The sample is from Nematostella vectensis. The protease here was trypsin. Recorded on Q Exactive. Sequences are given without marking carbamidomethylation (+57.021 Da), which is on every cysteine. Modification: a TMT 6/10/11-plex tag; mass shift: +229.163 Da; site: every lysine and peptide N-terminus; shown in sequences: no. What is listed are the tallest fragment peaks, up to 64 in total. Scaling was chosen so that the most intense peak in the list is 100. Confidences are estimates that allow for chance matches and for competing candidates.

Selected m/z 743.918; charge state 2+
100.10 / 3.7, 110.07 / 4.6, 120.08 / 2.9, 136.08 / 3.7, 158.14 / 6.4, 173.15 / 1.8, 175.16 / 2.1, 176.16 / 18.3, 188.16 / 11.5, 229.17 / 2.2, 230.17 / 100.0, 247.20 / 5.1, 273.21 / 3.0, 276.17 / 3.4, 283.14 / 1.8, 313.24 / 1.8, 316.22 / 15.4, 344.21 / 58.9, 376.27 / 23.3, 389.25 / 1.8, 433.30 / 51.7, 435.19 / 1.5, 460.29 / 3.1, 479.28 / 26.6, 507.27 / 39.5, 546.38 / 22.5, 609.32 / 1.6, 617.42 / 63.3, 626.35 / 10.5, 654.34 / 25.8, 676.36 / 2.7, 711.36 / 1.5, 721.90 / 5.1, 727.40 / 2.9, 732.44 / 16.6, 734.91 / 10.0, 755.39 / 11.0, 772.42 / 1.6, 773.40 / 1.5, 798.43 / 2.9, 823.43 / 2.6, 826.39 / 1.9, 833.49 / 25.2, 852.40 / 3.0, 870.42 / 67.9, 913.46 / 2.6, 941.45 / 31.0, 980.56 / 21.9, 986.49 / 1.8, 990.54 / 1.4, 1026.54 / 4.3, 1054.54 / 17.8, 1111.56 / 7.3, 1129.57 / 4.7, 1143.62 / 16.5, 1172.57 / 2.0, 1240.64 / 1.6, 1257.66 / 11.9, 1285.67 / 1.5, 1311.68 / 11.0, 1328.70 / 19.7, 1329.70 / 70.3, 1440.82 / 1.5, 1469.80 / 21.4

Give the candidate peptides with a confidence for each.
NYFTDALGK
Probability: 0.99
Next best: none

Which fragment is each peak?
immonium F: 120.08
immonium Y: 136.08
tag ion: 230.17
a1: 316.22
b1: 344.21
y1: 376.27
y2: 433.30
int. FTDA: 435.19
a2: 479.28
b2: 507.27
y3: 546.38
y4: 617.42
a3: 626.35
b3: 654.34
a4: 727.40
y5: 732.44
p-H2O++: 734.91
b4: 755.39
y6: 833.49
b5-H2O: 852.40
b5: 870.42
a6: 913.46
b6: 941.45
y7: 980.56
a7: 1026.54
b7: 1054.54
b8: 1111.56
y8: 1143.62

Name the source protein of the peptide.
Receptor expression-enhancing protein (NEMVEDRAFT_v1g231023, A7SW66), residues 23 to 31.